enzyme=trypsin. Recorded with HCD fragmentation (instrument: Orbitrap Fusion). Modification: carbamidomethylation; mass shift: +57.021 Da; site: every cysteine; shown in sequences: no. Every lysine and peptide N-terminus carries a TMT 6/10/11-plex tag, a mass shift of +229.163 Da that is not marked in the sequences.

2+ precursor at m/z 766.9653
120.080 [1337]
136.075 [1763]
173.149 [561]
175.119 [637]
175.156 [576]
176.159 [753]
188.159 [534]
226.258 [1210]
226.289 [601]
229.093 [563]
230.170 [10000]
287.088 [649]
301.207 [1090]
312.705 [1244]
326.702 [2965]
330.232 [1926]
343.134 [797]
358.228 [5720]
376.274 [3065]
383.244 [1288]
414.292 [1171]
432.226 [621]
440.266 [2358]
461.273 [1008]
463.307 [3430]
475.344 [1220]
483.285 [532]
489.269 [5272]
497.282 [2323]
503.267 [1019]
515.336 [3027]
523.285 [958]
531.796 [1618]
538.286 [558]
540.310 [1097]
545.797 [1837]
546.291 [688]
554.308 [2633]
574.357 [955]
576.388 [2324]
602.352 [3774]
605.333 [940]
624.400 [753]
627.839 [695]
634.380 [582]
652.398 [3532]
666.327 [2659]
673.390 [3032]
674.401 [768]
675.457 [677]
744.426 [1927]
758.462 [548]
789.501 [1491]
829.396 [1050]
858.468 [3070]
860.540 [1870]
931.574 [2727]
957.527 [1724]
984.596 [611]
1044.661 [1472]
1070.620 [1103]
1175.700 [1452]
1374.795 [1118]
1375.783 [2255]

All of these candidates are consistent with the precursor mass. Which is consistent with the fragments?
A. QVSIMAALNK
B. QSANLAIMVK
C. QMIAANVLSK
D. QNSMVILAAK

C: QMIAANVLSK.

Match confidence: confident
Peak labels: 230.170 cleaved tag | 330.232 a1 | 358.228 b1 | 376.274 y1 | 461.273 a2 | 463.307 y2 | 489.269 b2 | 574.357 a3 | 576.388 y3 | 602.352 b3 | 673.390 b4 | 675.457 y4 | 744.426 b5 | 789.501 y5 | 858.468 b6 | 860.540 y6 | 931.574 y7 | 1044.661 y8 | 1070.620 b8 | 1175.700 y9